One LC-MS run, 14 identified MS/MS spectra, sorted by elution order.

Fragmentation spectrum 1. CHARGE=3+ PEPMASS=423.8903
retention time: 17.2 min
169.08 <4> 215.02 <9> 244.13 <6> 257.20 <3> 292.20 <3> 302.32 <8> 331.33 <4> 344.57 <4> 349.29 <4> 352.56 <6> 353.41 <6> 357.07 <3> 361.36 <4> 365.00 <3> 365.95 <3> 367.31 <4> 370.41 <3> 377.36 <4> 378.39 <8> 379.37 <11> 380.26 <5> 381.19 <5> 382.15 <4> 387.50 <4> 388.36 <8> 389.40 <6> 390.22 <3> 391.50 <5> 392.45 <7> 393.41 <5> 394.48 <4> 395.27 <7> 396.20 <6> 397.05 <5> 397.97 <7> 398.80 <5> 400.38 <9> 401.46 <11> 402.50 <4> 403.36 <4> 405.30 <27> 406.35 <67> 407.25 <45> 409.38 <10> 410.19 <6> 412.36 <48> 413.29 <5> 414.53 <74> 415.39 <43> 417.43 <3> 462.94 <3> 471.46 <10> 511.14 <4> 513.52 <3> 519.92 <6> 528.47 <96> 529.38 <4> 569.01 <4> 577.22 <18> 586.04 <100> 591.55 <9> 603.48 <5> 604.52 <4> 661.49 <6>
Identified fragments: 244.13 [y2 +PK]; 400.38 [y3 +R]; 471.46 [y8^2]; 528.47 [y9^2 +N]; 586.04 [y10^2 +D]; 215.02 [b2 +VD]; 379.37 [b7^2]; 577.22 [y10-NH3^2 or y10-H2O^2]
Possible peptides:
  VDNQGNEIRPK (confidence 99%)
Modified residues: none
Species: Butyrivibrio fibrisolvens
Stretches of unproven order: Q4-E7, P10-K11

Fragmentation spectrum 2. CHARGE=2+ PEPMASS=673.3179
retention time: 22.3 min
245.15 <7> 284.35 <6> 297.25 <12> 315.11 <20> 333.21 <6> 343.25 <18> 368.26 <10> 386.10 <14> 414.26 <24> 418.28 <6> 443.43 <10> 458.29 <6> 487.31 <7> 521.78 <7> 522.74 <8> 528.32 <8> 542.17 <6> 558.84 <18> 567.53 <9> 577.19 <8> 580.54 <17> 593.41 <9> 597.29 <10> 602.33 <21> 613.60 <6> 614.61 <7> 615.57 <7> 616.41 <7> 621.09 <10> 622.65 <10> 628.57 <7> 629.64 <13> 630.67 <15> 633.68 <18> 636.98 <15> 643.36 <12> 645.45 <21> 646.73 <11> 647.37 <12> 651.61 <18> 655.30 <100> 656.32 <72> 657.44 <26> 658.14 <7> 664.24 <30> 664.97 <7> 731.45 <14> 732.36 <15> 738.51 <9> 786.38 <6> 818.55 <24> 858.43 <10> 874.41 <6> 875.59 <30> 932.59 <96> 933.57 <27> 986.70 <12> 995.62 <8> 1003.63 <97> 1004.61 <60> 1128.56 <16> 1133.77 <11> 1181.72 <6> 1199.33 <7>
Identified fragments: 333.21 [y3 +DAK]; 731.45 [y7]; 818.55 [y8 +S]; 875.59 [y9 +G]; 932.59 [y10 +G]; 1003.63 [y11 +A]; 580.54 [y13^2 +GV]; 343.25 [b4]; 414.26 [b5 +A]; 528.32 [b7 +GG]; 786.38 [b10 +SGN]; 1128.56 [b13 +NLD]; 597.29 [b8-H2O]; 995.62 [b12-H2O]; 1181.72 [b14-H2O]; 443.43 [a6]; 664.24 [precursor-H2O^2]; 933.57 [y10 M+1]; 1004.61 [y11 M+1]
Possible peptides:
  ADGVAGGSGNNLDAK (confidence 99%)
Modified residues: none
Species: Butyrivibrio fibrisolvens
Stretches of unproven order: A1-D2, G3-V4, G9-N10, N11-L12, A14-K15

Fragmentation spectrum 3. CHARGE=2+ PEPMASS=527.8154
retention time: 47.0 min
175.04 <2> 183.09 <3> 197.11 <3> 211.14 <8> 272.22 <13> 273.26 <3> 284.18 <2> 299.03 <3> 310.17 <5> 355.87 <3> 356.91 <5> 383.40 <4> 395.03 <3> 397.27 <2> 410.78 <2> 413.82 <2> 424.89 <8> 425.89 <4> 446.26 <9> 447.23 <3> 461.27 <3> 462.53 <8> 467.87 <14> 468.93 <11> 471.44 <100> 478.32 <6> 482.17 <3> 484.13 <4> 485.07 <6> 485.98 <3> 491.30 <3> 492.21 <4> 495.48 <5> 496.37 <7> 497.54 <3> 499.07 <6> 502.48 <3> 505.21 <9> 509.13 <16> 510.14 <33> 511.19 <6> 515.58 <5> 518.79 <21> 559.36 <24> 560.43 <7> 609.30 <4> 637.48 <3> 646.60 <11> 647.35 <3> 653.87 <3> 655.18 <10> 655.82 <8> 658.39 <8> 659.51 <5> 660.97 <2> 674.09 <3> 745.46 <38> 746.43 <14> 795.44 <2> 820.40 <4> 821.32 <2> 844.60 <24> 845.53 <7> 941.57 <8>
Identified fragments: 446.26 [y4]; 559.36 [y5 +L]; 658.39 [y6 +V]; 745.46 [y7 +S]; 844.60 [y8 +V]; 941.57 [y9 +P]; 471.44 [y9^2]; 211.14 [b2 +IP]; 310.17 [b3 +V]; 397.27 [b4 +S]; 496.37 [b5 +V]; 462.53 [y9-H2O^2]; 478.32 [b5-H2O]; 183.09 [a2]; 518.79 [precursor-H2O^2]; 447.23 [y4 M+1]; 497.54 [b5 M+1]; 560.43 [y5 M+1]; 746.43 [y7 M+1]; 845.53 [y8 M+1]
Possible peptides:
  IPVSVLEAAR (confidence 99%)
Modified residues: none
Species: Butyrivibrio fibrisolvens
Stretches of unproven order: E7-R10

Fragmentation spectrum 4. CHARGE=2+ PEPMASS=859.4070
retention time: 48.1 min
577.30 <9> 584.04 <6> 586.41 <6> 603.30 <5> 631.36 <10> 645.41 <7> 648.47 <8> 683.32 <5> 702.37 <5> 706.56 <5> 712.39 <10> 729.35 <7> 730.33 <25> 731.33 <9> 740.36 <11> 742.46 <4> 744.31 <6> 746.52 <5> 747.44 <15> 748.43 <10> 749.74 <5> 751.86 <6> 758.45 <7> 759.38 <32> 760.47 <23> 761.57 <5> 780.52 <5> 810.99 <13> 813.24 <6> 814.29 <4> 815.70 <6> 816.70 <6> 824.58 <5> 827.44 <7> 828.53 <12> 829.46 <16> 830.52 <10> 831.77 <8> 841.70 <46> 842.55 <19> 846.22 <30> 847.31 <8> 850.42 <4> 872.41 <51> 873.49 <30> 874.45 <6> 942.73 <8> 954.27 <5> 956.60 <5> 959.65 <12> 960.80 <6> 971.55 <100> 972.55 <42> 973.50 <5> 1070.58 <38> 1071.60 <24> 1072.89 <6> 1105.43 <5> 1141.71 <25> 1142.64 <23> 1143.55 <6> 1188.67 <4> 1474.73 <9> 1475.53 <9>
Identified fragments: 645.41 [y6]; 759.38 [y7 +N]; 872.41 [y8 +I]; 971.55 [y9 +V]; 1070.58 [y10 +V]; 1141.71 [y11 +A]; 577.30 [b5]; 648.47 [b6 +A]; 747.44 [b7 +V]; 846.22 [b8 +V]; 959.65 [b9 +I]; 1188.67 [b11 +ND]; 1474.73 [b14 +DGN]; 742.46 [y7-NH3]; 631.36 [b6-NH3]; 729.35 [b7-H2O]; 730.33 [b7-NH3]; 828.53 [b8-H2O]; 829.46 [b8-NH3]; 850.42 [precursor-H2O^2]; 731.33 [b7-NH3 M+1]; 830.52 [b8-NH3 M+1]; 847.31 [b8 M+1]; 873.49 [y8 M+1]; 960.80 [b9 M+1]; 972.55 [y9 M+1]; 1071.60 [y10 M+1]; 1475.53 [b14 M+1]
Possible peptides:
  FDENAAVVINDDGNPK (confidence 99%)
Modified residues: none
Species: Butyrivibrio fibrisolvens
Stretches of unproven order: F1-A5, D12-N14, P15-K16

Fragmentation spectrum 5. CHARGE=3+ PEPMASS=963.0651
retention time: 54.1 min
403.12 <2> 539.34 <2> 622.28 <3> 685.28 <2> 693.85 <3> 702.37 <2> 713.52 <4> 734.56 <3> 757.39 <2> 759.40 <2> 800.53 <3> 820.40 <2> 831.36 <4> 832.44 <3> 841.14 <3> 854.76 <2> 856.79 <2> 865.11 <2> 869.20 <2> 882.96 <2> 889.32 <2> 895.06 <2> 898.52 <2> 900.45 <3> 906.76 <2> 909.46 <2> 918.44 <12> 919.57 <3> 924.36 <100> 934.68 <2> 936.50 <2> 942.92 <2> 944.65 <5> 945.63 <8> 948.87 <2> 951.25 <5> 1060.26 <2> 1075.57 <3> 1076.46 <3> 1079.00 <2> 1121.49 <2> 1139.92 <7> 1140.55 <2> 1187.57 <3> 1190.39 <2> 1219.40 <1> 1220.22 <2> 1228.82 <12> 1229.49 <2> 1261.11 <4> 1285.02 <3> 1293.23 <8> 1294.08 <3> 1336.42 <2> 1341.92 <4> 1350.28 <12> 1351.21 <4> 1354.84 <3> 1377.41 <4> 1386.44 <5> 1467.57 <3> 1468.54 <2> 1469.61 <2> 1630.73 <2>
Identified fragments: 702.37 [y6]; 831.36 [y7 +E]; 1075.57 [y9 +DE]; 622.28 [b5]; 1467.57 [b12]; 734.56 [b12^2]; 1228.82 [b20^2]; 1293.23 [b21^2 +E]; 1350.28 [b22^2 +N]; 924.36 [b23^3 +A]; 1187.57 [y10-NH3]; 1076.46 [y9 M+1]; 1468.54 [b12 M+1]
Possible peptides:
  YSLEEDETEEEISEEDEENRENAV (confidence 90%)
Modified residues: none
Species: Butyrivibrio fibrisolvens
Stretches of unproven order: Y1-E5, D6-I12, S13-E15, D16-E17, N19-R20

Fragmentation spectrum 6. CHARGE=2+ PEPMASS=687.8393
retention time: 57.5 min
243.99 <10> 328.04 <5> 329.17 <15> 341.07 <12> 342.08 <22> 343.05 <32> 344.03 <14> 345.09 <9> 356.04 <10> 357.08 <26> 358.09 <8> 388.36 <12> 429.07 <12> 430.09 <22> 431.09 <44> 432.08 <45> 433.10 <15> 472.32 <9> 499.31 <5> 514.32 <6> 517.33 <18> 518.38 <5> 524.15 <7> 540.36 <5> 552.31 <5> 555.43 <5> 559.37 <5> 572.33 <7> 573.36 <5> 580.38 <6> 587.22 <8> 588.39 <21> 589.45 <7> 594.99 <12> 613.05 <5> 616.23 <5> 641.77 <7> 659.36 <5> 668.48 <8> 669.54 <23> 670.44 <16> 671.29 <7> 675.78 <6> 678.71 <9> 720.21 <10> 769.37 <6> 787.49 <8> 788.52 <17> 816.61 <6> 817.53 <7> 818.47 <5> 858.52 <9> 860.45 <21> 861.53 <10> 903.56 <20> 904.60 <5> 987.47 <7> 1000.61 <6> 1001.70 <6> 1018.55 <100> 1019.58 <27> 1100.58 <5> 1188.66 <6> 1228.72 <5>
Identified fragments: 388.36 [y3 +LQK]; 517.33 [y4 +E]; 588.39 [y5 +A]; 788.52 [y7 +VT]; 903.56 [y8 +D]; 1018.55 [y9 +D]; 1188.66 [y11 +GI]; 594.99 [y11^2]; 243.99 [b3 +DAG]; 357.08 [b4 +I]; 472.32 [b5 +D]; 587.22 [b6 +D]; 787.49 [b8 +VT]; 858.52 [b9 +A]; 987.47 [b10 +E]; 1100.58 [b11 +L]; 1228.72 [b12 +Q]; 499.31 [y4-H2O]; 1000.61 [y9-H2O]; 668.48 [b7-H2O]; 769.37 [b8-H2O]; 329.17 [a4]; 559.37 [a6]; 678.71 [precursor-H2O^2]; 358.09 [b4 M+1]; 518.38 [y4 M+1]; 589.45 [y5 M+1]; 904.60 [y8 M+1]; 1019.58 [y9 M+1]
Possible peptides:
  DAGIDDVTAELQK (confidence 99%)
Modified residues: none
Species: Butyrivibrio fibrisolvens
Stretches of unproven order: D1-A2, V7-T8

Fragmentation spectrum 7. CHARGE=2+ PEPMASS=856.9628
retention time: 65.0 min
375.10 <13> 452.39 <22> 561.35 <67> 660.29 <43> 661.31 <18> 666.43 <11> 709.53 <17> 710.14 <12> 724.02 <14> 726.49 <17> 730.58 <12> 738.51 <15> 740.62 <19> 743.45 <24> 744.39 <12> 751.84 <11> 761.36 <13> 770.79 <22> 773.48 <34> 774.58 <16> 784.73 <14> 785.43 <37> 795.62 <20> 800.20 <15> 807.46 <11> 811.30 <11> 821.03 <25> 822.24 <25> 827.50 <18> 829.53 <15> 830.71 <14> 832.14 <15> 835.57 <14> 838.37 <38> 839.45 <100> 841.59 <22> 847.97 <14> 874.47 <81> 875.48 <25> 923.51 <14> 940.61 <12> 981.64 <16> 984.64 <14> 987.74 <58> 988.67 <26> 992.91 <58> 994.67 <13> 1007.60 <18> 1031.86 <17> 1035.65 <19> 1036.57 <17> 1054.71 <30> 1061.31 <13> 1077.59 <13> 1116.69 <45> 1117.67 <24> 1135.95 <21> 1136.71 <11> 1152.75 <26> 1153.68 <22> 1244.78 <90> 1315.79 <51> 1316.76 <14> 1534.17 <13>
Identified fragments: 561.35 [y4]; 660.29 [y5 +V]; 773.48 [y6 +L]; 874.47 [y7 +T]; 987.74 [y8 +I]; 1116.69 [y9 +E]; 1244.78 [y10 +Q]; 1315.79 [y11 +A]; 743.45 [y13^2 +GL]; 800.20 [y14^2 +L]; 726.49 [b7]; 839.45 [b8 +I]; 940.61 [b9 +T]; 1152.75 [b11 +LV]; 452.39 [b5-NH3]; 709.53 [b7-NH3]; 923.51 [b9-NH3]; 1035.65 [b10-H2O]; 847.97 [precursor-H2O^2]; 661.31 [y5 M+1]; 774.58 [y6 M+1]; 875.48 [y7 M+1]; 988.67 [y8 M+1]; 1117.67 [y9 M+1]; 1153.68 [b11 M+1]; 1316.76 [y11 M+1]
Possible peptides:
  NLGLAQEITLVQEER (confidence 99%)
Modified residues: none
Species: Butyrivibrio fibrisolvens
Stretches of unproven order: G3-L4, Q12-R15

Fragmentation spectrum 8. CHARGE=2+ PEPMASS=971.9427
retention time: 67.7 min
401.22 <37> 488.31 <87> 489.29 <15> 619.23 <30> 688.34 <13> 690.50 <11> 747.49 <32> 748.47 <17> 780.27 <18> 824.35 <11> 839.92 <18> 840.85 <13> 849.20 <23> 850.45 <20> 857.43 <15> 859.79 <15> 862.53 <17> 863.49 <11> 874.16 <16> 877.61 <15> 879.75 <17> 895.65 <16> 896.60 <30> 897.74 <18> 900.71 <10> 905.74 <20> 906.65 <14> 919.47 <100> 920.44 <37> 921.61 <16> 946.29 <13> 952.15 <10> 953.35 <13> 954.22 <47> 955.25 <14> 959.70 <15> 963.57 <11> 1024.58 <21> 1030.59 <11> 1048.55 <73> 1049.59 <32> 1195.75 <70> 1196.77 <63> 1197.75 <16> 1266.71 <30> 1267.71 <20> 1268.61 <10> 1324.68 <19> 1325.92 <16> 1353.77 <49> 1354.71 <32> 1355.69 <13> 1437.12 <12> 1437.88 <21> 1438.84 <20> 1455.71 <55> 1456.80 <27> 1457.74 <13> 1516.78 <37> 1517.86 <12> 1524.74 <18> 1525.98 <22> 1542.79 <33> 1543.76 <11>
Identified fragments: 401.22 [y3 +PER]; 488.31 [y4 +S]; 690.50 [y6 +AM]; 747.49 [y7 +G]; 862.53 [y8 +D]; 919.47 [y9 +G]; 1048.55 [y10 +E]; 1195.75 [y11 +F]; 1266.71 [y12 +A]; 1353.77 [y13 +S]; 1516.78 [y14 +Y]; 748.47 [b7]; 895.65 [b8 +F]; 1024.58 [b9 +E]; 1324.68 [b13]; 1455.71 [b14 +M]; 1542.79 [b15 +S]; 877.61 [b8-H2O]; 1524.74 [b15-H2O]; 489.29 [y4 M+1]; 863.49 [y8 M+1]; 920.44 [y9 M+1]; 1049.59 [y10 M+1]; 1196.77 [y11 M+1]; 1267.71 [y12 M+1]; 1354.71 [y13 M+1]; 1456.80 [b14 M+1]; 1517.86 [y14 M+1]; 1543.76 [b15 M+1]
Possible peptides:
  IVDVYSAFEGDGAMSPER (confidence 99%)
Modified residues: none
Species: Butyrivibrio fibrisolvens
Stretches of unproven order: I1-V4, P16-R18

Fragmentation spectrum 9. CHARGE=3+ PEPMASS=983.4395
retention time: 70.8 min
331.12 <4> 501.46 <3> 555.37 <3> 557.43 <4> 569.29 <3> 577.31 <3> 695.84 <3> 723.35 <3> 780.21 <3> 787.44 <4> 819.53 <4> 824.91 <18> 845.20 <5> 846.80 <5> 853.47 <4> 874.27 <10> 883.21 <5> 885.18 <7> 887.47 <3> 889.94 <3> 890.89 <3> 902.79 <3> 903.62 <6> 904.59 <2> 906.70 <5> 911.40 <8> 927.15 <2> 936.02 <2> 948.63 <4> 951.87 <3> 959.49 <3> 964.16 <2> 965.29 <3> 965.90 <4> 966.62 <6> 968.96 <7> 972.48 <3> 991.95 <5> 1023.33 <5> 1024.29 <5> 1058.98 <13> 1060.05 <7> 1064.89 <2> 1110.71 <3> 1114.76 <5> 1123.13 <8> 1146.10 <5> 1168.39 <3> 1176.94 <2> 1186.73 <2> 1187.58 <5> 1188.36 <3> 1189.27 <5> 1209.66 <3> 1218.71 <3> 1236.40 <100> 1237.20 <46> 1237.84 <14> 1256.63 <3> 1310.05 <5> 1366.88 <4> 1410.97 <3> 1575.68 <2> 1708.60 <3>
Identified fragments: 723.35 [y12^2]; 1123.13 [y19^2]; 1187.58 [y20^2 +E]; 1236.40 [y21^2 +P]; 1366.88 [y23^2 +NF]; 911.40 [y23^3]; 331.12 [b3 +SEN]; 695.84 [b12^2]
Possible peptides:
  SENFPEEAQINMLITDDEGIHEM[+15.9949]NR (confidence 98%)
Modified residues: oxidation on M23
Species: Butyrivibrio fibrisolvens
Stretches of unproven order: S1-E2, E7-M12, I14-R25

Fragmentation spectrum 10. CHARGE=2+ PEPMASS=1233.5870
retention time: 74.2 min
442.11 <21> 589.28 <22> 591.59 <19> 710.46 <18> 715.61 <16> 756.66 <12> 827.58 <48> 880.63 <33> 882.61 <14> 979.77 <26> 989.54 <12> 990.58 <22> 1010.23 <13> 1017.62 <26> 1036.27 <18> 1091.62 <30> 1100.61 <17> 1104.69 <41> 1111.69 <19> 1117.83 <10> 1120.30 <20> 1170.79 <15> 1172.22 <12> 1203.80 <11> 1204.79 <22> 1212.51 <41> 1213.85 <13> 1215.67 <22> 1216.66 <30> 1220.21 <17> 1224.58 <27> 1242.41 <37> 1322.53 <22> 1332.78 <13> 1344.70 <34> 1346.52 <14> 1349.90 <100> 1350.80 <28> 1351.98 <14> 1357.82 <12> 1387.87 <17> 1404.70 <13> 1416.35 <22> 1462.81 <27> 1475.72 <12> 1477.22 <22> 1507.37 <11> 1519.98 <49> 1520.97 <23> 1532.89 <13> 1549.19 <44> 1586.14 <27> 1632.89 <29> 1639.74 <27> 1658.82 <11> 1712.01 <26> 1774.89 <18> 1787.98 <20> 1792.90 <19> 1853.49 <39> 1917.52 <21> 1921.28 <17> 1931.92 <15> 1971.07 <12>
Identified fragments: 756.66 [y6]; 827.58 [y7 +A]; 990.58 [y8 +Y]; 1104.69 [y9 +N]; 1349.90 [y11 +NM]; 1462.81 [y12 +L]; 1519.98 [y13 +G]; 1632.89 [y14 +L]; 1117.83 [b11]; 1639.74 [b15]; 1332.78 [y11-NH3]; 1100.61 [b11-NH3]; 1213.85 [b12-H2O]; 1344.70 [b13-H2O]; 1792.90 [b17-NH3]; 1224.58 [precursor-H2O^2]; 1350.80 [y11 M+1]; 1520.97 [y13 M+1]
Possible peptides:
  ELFGDGSQLGLNMNYAVQEQPR (confidence 90%)
Modified residues: none
Species: Butyrivibrio fibrisolvens
Stretches of unproven order: E1-Q8, N12-M13, V17-R22

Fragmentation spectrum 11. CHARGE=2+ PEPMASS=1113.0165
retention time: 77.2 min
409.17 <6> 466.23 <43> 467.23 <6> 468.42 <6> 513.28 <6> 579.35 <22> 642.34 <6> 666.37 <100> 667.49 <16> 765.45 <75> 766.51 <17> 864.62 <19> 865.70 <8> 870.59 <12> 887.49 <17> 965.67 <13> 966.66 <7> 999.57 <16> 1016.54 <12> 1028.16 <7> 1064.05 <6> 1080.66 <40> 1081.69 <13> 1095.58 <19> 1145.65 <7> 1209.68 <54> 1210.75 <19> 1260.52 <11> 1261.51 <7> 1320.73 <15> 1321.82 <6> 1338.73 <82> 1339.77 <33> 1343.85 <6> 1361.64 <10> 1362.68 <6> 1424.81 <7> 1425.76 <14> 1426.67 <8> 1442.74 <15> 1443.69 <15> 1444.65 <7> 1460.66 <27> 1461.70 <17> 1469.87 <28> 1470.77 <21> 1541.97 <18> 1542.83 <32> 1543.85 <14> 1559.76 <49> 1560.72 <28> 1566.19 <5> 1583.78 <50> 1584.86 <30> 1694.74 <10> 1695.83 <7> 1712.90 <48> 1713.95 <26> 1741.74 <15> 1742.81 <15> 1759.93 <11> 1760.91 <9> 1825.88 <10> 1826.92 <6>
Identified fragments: 409.17 [y3 +FDK]; 466.23 [y4 +G]; 579.35 [y5 +L]; 666.37 [y6 +S]; 765.45 [y7 +V]; 864.62 [y8 +V]; 965.67 [y9 +T]; 1080.66 [y10 +D]; 1209.68 [y11 +E]; 1338.73 [y12 +E]; 1469.87 [y13 +M]; 1583.78 [y14 +N]; 1712.90 [y15 +E]; 1825.88 [y16 +I]; 1028.16 [y18^2 +ND]; 513.28 [b5]; 642.34 [b6 +E]; 887.49 [b8 +NM]; 1016.54 [b9 +E]; 1145.65 [b10 +E]; 1260.52 [b11 +D]; 1361.64 [b12 +T]; 1460.66 [b13 +V]; 1559.76 [b14 +V]; 1759.93 [b16 +SL]; 1320.73 [y12-H2O]; 1694.74 [y15-H2O]; 999.57 [b9-NH3]; 1442.74 [b13-H2O]; 1443.69 [b13-NH3]; 1542.83 [b14-NH3]; 467.23 [y4 M+1]; 667.49 [y6 M+1]; 766.51 [y7 M+1]; 865.70 [y8 M+1]; 966.66 [y9 M+1]; 1081.69 [y10 M+1]; 1210.75 [y11 M+1]; 1261.51 [b11 M+1]; 1321.82 [y12-H2O M+1]; 1339.77 [y12 M+1]; 1362.68 [b12 M+1]; 1444.65 [b13-NH3 M+1]; 1461.70 [b13 M+1]; 1470.77 [y13 M+1]; 1543.85 [b14-NH3 M+1]; 1560.72 [b14 M+1]; 1584.86 [y14 M+1]; 1713.95 [y15 M+1]; 1760.91 [b16 M+1]; 1826.92 [y16 M+1]
Possible peptides:
  VANDIENMEEDTVVSLGFDK (confidence 99%)
Modified residues: none
Species: Butyrivibrio fibrisolvens
Stretches of unproven order: V1-A2, N3-D4, F18-K20

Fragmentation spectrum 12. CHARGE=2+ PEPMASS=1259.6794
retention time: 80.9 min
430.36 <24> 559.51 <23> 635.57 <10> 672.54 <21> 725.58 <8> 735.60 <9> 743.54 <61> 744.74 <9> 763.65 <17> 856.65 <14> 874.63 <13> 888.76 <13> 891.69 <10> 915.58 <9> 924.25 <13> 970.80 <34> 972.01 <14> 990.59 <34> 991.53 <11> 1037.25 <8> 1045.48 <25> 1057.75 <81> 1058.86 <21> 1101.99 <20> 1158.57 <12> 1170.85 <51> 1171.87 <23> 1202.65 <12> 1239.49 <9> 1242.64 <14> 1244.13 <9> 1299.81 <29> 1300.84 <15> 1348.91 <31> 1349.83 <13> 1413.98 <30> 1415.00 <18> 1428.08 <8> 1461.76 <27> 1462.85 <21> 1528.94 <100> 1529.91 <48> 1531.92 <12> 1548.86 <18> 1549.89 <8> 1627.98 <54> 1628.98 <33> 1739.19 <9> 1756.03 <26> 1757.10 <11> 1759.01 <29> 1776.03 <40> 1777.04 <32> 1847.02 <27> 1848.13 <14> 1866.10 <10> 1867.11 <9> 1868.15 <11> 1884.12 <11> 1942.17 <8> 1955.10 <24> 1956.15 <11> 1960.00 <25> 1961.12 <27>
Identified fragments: 430.36 [y4]; 559.51 [y5 +E]; 672.54 [y6 +L]; 743.54 [y7 +A]; 856.65 [y8 +I]; 970.80 [y9 +N]; 1057.75 [y10 +S]; 1170.85 [y11 +L]; 1299.81 [y12 +E]; 1413.98 [y13 +N]; 1528.94 [y14 +D]; 1627.98 [y15 +V]; 1756.03 [y16 +Q]; 1884.12 [y17 +Q]; 1955.10 [y18 +A]; 635.57 [b6]; 763.65 [b7 +Q]; 891.69 [b8 +Q]; 990.59 [b9 +V]; 1348.91 [b12 +DNE]; 1461.76 [b13 +L]; 1548.86 [b14 +S]; 1776.03 [b16 +NI]; 1847.02 [b17 +A]; 1960.00 [b18 +L]; 725.58 [y7-H2O]; 1866.10 [y17-H2O]; 874.63 [b8-NH3]; 1202.65 [b11-NH3]; 1531.92 [b14-NH3]; 1759.01 [b16-NH3]; 1942.17 [b18-H2O]; 735.60 [a7]; 991.53 [b9 M+1]; 1058.86 [y10 M+1]; 1171.87 [y11 M+1]; 1300.84 [y12 M+1]; 1349.83 [b12 M+1]; 1415.00 [y13 M+1]; 1462.85 [b13 M+1]; 1529.91 [y14 M+1]; 1549.89 [b14 M+1]; 1628.98 [y15 M+1]; 1757.10 [y16 M+1]; 1777.04 [b16 M+1]; 1848.13 [b17 M+1]; 1956.15 [y18 M+1]; 1961.12 [b18 M+1]
Possible peptides:
  GVFIFAQQVDNELSNIALELLGK (confidence 99%)
Modified residues: none
Species: Butyrivibrio fibrisolvens
Stretches of unproven order: G1-F5, L20-K23

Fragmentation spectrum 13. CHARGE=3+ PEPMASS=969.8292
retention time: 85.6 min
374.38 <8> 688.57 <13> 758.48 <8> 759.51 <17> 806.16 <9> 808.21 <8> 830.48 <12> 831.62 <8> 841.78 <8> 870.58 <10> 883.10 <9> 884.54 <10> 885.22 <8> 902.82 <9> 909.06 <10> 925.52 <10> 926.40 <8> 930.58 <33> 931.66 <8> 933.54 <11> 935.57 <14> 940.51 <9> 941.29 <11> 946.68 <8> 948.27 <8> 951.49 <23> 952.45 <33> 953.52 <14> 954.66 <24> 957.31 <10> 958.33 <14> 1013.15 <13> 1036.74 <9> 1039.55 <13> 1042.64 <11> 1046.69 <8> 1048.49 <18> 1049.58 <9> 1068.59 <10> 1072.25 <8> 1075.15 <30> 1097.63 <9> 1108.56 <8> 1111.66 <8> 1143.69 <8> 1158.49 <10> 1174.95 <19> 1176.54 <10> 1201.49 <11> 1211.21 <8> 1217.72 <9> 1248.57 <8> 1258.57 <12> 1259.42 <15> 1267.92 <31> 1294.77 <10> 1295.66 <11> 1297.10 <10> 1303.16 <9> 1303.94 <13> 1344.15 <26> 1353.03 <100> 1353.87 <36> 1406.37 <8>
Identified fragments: 374.38 [y4]; 688.57 [y7 +QSV]; 759.51 [y8 +A]; 830.48 [y9 +A]; 1048.49 [y11 +AF]; 930.58 [b17^2]; 1039.55 [b19^2 +AF]; 1075.15 [b20^2 +A]; 1174.95 [b22^2 +AQ]; 1267.92 [b24^2 +SV]; 1303.16 [b25^2 +A]; 1353.03 [b26^2 +V]; 1049.58 [y11 M+1]
Possible peptides:
  KAGIENVSEFDIIEANEAFAAQSVAVGK (confidence 90%)
Modified residues: none
Species: Butyrivibrio fibrisolvens
Stretches of unproven order: K1-E17, A18-F19, S23-V24, G27-K28

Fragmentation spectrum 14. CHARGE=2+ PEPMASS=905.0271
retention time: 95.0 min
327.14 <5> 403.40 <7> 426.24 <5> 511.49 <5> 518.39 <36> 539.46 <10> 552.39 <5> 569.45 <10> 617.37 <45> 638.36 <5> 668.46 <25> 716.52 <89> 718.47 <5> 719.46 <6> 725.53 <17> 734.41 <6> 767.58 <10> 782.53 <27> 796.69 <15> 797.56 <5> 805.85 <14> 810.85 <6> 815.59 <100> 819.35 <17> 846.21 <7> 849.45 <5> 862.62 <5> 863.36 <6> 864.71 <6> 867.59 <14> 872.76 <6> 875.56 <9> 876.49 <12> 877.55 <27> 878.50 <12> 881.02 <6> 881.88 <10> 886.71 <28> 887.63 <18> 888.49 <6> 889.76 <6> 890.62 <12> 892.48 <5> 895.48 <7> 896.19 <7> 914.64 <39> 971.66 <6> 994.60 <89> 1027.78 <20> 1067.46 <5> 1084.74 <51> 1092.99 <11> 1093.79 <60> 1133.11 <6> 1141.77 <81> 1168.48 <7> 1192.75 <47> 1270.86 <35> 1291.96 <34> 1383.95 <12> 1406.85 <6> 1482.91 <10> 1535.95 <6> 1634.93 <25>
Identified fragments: 403.40 [y3 +EVR]; 518.39 [y4 +D]; 617.37 [y5 +V]; 716.52 [y6 +V]; 815.59 [y7 +V]; 914.64 [y8 +V]; 1027.78 [y9 +L]; 1084.74 [y10 +G]; 1141.77 [y11 +G]; 1270.86 [y12 +E]; 1383.95 [y13 +L]; 1482.91 [y14 +V]; 426.24 [b4]; 539.46 [b5 +L]; 668.46 [b6 +E]; 725.53 [b7 +G]; 782.53 [b8 +G]; 895.48 [b9 +L]; 994.60 [b10 +V]; 1093.79 [b11 +V]; 1192.75 [b12 +V]; 1291.96 [b13 +V]; 1406.85 [b14 +D]; 1535.95 [b15 +E]; 1634.93 [b16 +V]; 877.55 [b9-H2O]; 511.49 [a5]; 896.19 [precursor-H2O^2]; 878.50 [b9-H2O M+1]
Possible peptides:
  VVQVLEGGLVVVVDEVR (confidence 99%)
Modified residues: none
Species: Butyrivibrio fibrisolvens
Stretches of unproven order: V1-Q3

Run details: Pellets sonicated, supernatant proteins enriched with StrataClean beads; SDS-PAGE lanes cut and in-gel digested (pairwise pellets: S-Trap plus basic pH RP fractionation). C18 nanoLC 100 min gradient, CID on LTQ Orbitrap, Orbitrap Velos Pro or Orbitrap Elite. The proteins underwent trypsin digestion. How were the ions fragmented? By CID. Low-resolution MS/MS; allow 0.5 m/z on fragment masses.